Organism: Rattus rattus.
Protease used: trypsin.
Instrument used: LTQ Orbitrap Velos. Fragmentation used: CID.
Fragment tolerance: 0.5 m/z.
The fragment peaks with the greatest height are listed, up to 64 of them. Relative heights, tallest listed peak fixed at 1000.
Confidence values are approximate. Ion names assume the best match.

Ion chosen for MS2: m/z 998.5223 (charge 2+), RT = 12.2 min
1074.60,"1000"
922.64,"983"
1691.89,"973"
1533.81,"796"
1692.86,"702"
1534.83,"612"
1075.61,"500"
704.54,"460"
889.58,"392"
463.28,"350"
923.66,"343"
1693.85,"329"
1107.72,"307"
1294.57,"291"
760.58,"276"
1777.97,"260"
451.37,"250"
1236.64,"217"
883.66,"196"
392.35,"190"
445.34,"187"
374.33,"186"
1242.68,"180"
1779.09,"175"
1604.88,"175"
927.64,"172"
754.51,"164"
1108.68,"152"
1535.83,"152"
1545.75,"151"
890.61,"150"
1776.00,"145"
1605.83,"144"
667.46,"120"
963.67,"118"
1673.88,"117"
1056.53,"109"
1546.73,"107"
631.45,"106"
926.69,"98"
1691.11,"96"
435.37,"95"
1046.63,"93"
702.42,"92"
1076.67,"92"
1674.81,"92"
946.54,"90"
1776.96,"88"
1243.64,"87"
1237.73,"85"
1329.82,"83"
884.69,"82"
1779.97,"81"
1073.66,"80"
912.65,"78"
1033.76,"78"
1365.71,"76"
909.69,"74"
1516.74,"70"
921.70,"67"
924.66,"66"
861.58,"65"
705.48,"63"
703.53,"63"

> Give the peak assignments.
y1 +K(+304.21) 451.37
y3 +SE 667.46
y4 +S 754.51
y6 +PA 922.64
y8 +GQ 1107.72
y9 +E 1236.64
y10 +E 1365.71
y12 +PA 1533.81
y13 +A 1604.88
b1 +(+304.21)-S 392.35
b2 +A 463.28
b4 +PA 631.45
b5 +E 760.58
b6 +E 889.58
b7 +G 946.54
b8 +Q 1074.60
b10 +PA 1242.68
b11 +S 1329.82
b13 +SE 1545.75
y7-NH3 1033.76
y12-NH3 1516.74
b2-H2O 445.34
b8-H2O 1056.53
a2 435.37
a6 861.58
a8 1046.63
b6 isotope 890.61
y6 isotope 923.66
b8 isotope 1075.61
y8 isotope 1108.68
y9 isotope 1237.73
b10 isotope 1243.64
y12 isotope 1534.83
b13 isotope 1546.73
y13 isotope 1605.83

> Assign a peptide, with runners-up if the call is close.
(+304.21)-SAPAEEGQPASSEK(+304.21)
Confidence: high, 99%

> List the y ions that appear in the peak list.
y1, y3, y4, y6, y8, y9, y10, y12 and y13.

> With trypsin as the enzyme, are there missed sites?
No.

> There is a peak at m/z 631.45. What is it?
The peak at m/z 631.45 is b4: the first 4 residues (SAPA), charge 1+.